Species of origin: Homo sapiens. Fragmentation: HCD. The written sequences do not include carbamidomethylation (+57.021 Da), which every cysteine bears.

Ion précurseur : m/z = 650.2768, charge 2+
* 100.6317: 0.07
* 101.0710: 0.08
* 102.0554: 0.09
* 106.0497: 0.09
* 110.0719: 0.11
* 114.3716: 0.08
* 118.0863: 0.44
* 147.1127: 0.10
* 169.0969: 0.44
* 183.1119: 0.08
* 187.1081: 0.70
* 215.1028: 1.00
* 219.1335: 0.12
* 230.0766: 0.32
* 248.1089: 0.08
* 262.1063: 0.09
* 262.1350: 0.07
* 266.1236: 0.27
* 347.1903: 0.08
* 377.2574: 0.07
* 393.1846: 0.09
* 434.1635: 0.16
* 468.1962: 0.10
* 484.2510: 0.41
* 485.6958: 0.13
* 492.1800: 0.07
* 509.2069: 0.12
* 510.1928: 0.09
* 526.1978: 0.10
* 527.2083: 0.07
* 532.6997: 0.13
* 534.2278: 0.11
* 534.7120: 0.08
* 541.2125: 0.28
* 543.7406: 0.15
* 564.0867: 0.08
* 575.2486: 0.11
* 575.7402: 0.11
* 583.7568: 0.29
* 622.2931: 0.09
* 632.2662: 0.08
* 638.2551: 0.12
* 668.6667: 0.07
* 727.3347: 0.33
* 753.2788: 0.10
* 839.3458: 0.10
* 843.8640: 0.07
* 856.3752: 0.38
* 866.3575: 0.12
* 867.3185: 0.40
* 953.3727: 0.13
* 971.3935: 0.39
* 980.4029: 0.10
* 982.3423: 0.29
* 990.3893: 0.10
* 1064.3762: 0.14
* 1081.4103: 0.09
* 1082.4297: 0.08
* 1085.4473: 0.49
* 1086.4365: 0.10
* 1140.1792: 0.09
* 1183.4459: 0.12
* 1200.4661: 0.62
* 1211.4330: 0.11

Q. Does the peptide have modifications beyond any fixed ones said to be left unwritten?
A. No, nothing to report.

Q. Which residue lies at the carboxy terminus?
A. Residue: serine (S).

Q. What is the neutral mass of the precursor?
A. It comes to 1298.539 Da, via (m/z − 1.00728) × 2.

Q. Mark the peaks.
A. {"106.0497": "y1", "219.1335": "y2", "347.1903": "y3", "484.2510": "y4", "727.3347": "y6", "856.3752": "y7", "971.3935": "y8", "1085.4473": "y9", "1200.4661": "y10", "215.1028": "b2", "953.3727": "b8", "1081.4103": "b9", "541.2125": "b9++", "839.3458": "y7-NH3", "534.2278": "y9-H2O++", "534.7120": "y9-NH3++", "1183.4459": "y10-NH3", "1064.3762": "b9-NH3", "532.6997": "b9-NH3++", "187.1081": "a2", "230.0766": "internal DN", "266.1236": "internal HQ", "509.2069": "internal NEHQ", "510.1928": "internal ENEH", "101.0710": "Imm-Q", "102.0554": "Imm-E", "110.0719": "Imm-H"}

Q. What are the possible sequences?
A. VDNDENEHQLS
Confidence in the match: 99%
Close rivals: n/a

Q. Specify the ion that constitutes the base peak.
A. The peak at m/z 215.1028 belongs to b2, i.e. the first 2 residues (VD), charge 1+.

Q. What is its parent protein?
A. Nucleophosmin (NPM1, P06748), residues 33 to 43.

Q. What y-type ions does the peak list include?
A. y1, y2, y3, y4, y6, y7, y8, y9 and y10.